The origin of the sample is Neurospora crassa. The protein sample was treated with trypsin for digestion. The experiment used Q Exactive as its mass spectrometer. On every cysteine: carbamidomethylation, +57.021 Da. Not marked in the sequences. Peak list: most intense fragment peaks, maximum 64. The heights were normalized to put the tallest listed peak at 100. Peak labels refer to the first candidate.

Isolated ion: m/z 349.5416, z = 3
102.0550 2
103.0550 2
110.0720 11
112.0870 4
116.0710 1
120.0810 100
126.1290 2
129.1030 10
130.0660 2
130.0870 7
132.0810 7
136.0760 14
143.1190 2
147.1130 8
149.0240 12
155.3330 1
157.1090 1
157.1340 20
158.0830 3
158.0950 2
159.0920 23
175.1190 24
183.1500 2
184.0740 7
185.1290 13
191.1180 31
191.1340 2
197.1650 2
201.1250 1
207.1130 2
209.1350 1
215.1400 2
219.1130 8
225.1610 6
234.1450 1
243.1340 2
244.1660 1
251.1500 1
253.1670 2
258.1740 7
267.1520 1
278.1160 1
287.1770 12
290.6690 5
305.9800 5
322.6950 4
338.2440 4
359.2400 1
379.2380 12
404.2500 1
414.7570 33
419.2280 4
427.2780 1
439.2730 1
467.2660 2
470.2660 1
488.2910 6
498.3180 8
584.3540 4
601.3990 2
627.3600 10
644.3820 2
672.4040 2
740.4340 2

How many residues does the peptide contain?
Length: 9 residues.

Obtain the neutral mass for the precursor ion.
Applying (m/z − 1.00728) × 3 yields 1045.603 Da.

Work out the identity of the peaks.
{"175.1190": "y1", "258.1740": "y4++", "644.3820": "y5", "322.6950": "y5++", "379.2380": "y6++", "414.7570": "y7++", "488.2910": "y8++", "219.1130": "b2", "157.1090": "y1-H2O", "158.0950": "y1-NH3", "427.2780": "y3-NH3", "498.3180": "y4-NH3", "627.3600": "y5-NH3", "191.1180": "a2", "157.1340": "internal AL-CO", "185.1290": "internal AL", "215.1400": "internal LE-CO", "243.1340": "internal LE", "102.0550": "E immonium", "112.0870": "R-NH3 immonium", "120.0810": "F immonium"}

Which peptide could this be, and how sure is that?
  AFALEALRR	99%

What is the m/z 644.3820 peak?
mz=644.3820; ion=y5; description=the last 5 residues (EALRR), charge 1+